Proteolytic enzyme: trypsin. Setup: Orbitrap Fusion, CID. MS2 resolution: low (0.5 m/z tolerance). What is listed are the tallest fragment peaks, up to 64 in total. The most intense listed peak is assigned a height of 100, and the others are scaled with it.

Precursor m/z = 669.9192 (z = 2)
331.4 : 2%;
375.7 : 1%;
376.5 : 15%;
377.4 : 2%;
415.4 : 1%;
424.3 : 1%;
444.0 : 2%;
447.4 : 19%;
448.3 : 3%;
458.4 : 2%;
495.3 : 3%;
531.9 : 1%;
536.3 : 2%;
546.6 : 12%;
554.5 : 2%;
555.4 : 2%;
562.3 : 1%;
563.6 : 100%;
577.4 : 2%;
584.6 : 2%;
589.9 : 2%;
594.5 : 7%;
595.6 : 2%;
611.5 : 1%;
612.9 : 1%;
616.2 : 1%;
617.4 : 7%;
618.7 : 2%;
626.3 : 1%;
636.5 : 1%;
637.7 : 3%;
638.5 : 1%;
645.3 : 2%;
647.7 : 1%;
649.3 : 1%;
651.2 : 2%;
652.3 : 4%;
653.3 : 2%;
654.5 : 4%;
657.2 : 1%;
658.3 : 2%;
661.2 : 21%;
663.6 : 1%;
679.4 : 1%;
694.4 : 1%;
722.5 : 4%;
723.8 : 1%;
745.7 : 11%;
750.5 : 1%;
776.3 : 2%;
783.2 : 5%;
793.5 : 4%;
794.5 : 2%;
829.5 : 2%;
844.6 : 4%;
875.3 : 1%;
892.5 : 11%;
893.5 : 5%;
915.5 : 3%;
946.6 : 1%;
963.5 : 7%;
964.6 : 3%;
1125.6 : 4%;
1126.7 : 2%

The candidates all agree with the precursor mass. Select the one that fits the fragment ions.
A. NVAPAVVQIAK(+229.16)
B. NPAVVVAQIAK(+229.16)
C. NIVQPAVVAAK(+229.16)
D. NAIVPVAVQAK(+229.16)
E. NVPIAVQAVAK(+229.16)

NVPIAVQAVAK(+229.16), candidate E.

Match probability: 99%
What each peak is: y9^2 (563.6), precursor-H2O^2 (661.2), y2 (447.4), y1 (376.5), y3 (546.6), y5 (745.7), b9 (892.5), b10 (963.5), y4 (617.4), b6 (594.5), b9 isotope (893.5), y6 (844.6), b7 (722.5), b8 (793.5), b5 (495.3), b10 isotope (964.6), y7 (915.5), y2 isotope (448.3), y1 isotope (377.4), y7^2 (458.4), b8 isotope (794.5), b6 isotope (595.6)